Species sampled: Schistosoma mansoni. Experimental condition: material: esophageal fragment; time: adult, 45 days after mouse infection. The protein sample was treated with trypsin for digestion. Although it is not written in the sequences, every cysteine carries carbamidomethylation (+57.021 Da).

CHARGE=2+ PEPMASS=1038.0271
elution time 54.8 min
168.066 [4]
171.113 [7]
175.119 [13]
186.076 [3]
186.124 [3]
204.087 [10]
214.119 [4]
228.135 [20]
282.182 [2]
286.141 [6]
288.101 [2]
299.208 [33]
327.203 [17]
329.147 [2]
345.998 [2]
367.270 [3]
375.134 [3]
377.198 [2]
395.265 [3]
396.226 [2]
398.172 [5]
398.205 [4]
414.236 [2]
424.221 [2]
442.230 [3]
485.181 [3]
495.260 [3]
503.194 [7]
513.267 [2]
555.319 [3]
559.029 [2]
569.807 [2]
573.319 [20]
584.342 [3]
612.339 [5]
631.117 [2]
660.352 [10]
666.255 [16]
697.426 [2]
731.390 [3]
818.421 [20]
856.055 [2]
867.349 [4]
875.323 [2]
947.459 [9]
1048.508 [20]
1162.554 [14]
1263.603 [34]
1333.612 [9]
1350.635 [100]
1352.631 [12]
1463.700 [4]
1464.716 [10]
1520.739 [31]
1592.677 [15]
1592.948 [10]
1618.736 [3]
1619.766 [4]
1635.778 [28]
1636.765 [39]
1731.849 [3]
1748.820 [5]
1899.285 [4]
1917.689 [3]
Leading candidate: LGGVIDGLSTNTESASPVMAR
Assignment confidence: almost certain, 99%
Modified residues: none; Elemental formula: C86H147N25O32S; Calculated monoisotopic mass: 2074.0365 Da; Intensity explained: 67%; Cleavages seen: 17 of 20; Species: Schistosoma mansoni; Measured neutral mass: 2074.040 Da; Residues whose order the peaks leave open: L1-G2, P17-V18, M19-A20
Assignments:
175.119,y1+
377.198,y3+
573.319,y5+
660.352,y6+
731.390,y7+
818.421,y8+
947.459,y9+
1048.508,y10+
1162.554,y11+
1263.603,y12+
1350.635,y13+
1520.739,y15+
1635.778,y16+
171.113,b2+
228.135,b3+
327.203,b4+
555.319,b6+
612.339,b7+
1333.612,y13-NH3+
1618.736,y16-NH3+
299.208,a4+
584.342,a7+
214.119,int(GGV)
286.141,int(IDG)